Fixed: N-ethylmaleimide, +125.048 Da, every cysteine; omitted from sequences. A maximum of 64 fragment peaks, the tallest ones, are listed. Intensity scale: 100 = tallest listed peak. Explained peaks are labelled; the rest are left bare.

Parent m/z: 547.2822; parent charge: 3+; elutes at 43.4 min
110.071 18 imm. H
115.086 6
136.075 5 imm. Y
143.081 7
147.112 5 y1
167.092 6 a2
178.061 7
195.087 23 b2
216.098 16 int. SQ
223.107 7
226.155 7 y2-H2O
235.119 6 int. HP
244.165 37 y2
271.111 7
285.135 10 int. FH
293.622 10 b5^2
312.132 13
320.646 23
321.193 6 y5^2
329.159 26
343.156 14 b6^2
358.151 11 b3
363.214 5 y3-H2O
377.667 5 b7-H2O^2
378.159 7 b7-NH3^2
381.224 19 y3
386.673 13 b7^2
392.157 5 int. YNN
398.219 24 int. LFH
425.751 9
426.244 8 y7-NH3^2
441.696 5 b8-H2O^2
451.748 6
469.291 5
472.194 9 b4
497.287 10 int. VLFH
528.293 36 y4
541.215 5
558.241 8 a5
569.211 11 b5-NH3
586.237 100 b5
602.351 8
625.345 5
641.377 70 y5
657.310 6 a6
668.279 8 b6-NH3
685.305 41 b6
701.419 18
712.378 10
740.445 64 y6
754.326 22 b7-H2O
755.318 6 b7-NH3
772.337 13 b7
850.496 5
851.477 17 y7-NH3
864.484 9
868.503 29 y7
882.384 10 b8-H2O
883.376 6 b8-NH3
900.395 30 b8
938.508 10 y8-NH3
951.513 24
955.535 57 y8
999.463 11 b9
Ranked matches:
  GHYNNVSQVLFHPK | 99%
PTMs: none
Formula: C75H110N22O20
Explained intensity: 81%
Backbone bonds with an ion: 12 of 13
Measured neutral mass: 1638.825 Da
Another precursor seems to contribute: AASYVQLVDK, charge 2, m/z 547.30; its peaks: b2 at 143.081, y5 at 602.351, y6 at 701.419, y7 at 864.484, y8 at 951.513

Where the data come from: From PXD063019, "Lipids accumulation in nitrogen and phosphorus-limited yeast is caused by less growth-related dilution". The study covers Yarrowia lipolytica and Rhodotorula toruloides. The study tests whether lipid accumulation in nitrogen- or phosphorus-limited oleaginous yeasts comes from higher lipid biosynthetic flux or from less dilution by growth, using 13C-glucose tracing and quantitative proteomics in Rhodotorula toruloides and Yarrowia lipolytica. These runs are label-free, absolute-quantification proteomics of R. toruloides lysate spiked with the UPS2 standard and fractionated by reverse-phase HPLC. Conditions of this sample: strain: IFO0880; material: cells; method: label-free data-dependent acquisition, Orbitrap Fusion Lumos. Proteins were proteolysed with trypsin. The experiment used HCD for fragmentation.